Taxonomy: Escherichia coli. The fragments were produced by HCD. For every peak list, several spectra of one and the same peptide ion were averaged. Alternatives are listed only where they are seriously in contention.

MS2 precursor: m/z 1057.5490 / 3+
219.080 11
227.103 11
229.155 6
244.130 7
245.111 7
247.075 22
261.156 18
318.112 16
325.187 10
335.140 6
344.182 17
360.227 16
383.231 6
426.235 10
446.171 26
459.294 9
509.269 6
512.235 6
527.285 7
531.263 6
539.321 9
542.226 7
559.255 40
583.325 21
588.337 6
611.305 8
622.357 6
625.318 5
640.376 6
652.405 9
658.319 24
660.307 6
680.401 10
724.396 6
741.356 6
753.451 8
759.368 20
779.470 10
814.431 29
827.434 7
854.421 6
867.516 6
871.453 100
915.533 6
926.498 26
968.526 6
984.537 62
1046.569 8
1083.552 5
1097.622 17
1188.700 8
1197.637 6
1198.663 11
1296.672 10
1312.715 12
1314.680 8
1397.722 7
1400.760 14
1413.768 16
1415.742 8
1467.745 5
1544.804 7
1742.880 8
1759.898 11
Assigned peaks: y2 +NK 261.156, y3 +V 360.227, y4 +V 459.294, y5 +E 588.337, y7 +PE 814.431, y8 +G 871.453, y9 +L 984.537, y10 +I 1097.622, y11 +T 1198.663, y12 +N 1312.715, y13 +T 1413.768, y14 +M 1544.804, b2 +DM 247.075, b3 +A 318.112, b4 +Q 446.171, b5 +L 559.255, b6 +V 658.319, b7 +T 759.368, b10 +PNI 1083.552, y2-NH3 244.130, y8-NH3 854.421, y16-H2O 1742.880, y22-H2O++ 1197.637, b5-NH3 542.226, b7-H2O 741.356, a2 219.080, a5 531.263, int. PE 227.103, int. PNI 325.187, int. TPNI 426.235, int. PNITL 539.321, int. PNITLI 652.405
Best candidate: DMAQLVTPNITLIN[Deamidated]TMTNTILGPEEVVNK (likely) / DMAQLVTPN[Deamidated]ITLINTMTNTILGPEEVVNK (long shot)
From protein: DNA polymerase I (polA, P00582)